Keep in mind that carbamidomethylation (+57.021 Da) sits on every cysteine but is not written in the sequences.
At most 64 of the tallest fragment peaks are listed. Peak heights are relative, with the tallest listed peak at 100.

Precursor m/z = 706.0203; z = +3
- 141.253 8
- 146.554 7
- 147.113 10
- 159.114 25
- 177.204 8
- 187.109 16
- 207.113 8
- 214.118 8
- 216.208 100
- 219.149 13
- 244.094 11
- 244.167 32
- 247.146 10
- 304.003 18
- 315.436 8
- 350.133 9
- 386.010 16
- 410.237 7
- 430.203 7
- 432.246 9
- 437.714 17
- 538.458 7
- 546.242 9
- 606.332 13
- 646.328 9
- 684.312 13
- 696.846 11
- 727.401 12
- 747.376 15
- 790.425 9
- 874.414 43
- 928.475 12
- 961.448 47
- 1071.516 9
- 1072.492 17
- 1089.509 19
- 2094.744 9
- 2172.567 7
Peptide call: SVVNVESAAAVQSPDTESPTK (probable, 90%)
Monoisotopic mass: 2115.0332 Da
Precursor error: +2.8 ppm
Matched intensity: 37%
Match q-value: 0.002
Taxon: Danio rerio
Order not fixed by the main ion series: S1-V2, V3-A10, P14-E17, S18-T20
Fragment ions:
* 147.113 = y1
* 159.114 = a2
* 187.109 = b2
* 214.118 = int AAA
* 432.246 = y4
* 437.714 = y8++
* 874.414 = y8
* 928.475 = b10
* 961.448 = y9
* 1072.492 = y10-NH3
* 1089.509 = y10

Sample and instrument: Species sampled: Danio rerio. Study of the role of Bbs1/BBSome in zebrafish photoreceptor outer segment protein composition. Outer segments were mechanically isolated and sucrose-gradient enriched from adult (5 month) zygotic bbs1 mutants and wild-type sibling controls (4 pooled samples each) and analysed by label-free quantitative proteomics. Sample details: material: photoreceptor outer segments (retina); genotype: bbs1 knockout; time: adult, 5 months; extract: sucrose gradient enriched outer segments. The peptides come from proteins digested with trypsin. The mass spectrometer used was Q Exactive HF, with HCD as the fragmentation method.